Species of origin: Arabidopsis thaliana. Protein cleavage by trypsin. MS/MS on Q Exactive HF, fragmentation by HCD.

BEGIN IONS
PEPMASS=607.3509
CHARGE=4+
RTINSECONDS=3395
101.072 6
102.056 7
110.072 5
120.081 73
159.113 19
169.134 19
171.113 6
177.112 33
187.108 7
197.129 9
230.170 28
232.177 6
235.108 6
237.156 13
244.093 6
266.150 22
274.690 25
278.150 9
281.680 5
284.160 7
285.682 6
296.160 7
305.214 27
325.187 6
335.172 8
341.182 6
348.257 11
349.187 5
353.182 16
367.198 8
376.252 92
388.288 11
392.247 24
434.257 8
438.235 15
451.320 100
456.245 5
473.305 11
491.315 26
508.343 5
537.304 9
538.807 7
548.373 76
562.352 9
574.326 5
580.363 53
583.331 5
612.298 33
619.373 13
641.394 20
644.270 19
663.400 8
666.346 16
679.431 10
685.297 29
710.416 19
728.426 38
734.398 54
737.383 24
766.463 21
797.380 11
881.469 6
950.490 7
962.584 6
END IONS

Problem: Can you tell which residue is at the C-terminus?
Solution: K = lysine.

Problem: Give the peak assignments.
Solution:
451.32,y1
580.36,y2
679.43,y3
766.46,y4
962.58,y6
376.25,b1
473.31,b2
641.39,b4
728.43,b5
562.35,y2-H2O
281.68,y2-H2O++
710.42,b5-H2O
348.26,a1
266.15,internal PPA
278.15,internal PPT-H2O
284.16,internal PVS
296.16,internal PPT
341.18,internal PTAA
353.18,internal PPAS
367.20,internal PPTA
438.24,internal PPTAA
537.30,internal PPTAAV
102.06,E immonium
305.21,tag ion

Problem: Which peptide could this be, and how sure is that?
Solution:
1. (tmtpro)-APPASPPTAAVEAPVSVEK(tmtpro), probability 99%

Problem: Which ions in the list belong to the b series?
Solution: b1, b2, b4 and b5.